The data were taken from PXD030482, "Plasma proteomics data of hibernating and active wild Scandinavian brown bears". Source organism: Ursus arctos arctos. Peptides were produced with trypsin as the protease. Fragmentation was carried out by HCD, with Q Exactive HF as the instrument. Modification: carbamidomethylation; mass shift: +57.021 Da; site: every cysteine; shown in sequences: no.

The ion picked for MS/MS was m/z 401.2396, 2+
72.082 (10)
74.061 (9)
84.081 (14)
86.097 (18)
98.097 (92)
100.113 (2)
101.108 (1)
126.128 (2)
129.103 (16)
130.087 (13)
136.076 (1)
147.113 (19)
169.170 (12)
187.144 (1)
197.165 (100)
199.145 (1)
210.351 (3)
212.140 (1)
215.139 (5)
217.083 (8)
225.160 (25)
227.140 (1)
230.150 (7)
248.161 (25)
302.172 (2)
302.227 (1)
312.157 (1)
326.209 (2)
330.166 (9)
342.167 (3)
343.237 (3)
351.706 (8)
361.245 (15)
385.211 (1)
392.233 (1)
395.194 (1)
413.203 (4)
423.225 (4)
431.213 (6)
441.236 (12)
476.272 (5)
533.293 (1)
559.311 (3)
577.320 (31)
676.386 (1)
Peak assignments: a2 197.165 | a1 98.097 | y5 577.320 | b2 225.160 | y2 248.161 | y1 147.113 | imm(L/I) 86.097 | y1-H2O 129.103 | y3 361.245 | imm(K-NH3) 84.081 | y1-NH3 130.087 | b4 441.236 | imm(V) 72.082 | int(TDL) 330.166 | imm(T) 74.061 | int(TD) 217.083 | y2-H2O 230.150 | int(TDLT) 431.213 | y4 476.272 | int(LT) 215.139 | b4-H2O 423.225 | y5-H2O 559.311 | y3-H2O 343.237 | b3 326.209 | y6 676.386 | imm(K) 101.108 | precursor-H2O(2+) 392.233 | int(LT-CO) 187.144 | int(TDL-H2O) 312.157
Sequences that fit: {"(+26)-VVTDLTK": "90%"}
Mods: an acetaldehyde adduct on the N-terminus; Theoretical neutral mass: 800.4644 Da; Mass error: +0.3 ppm; Explained intensity: 91%; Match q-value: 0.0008; Precursor neutral mass: 800.465 Da; Order not shown by the fragments: none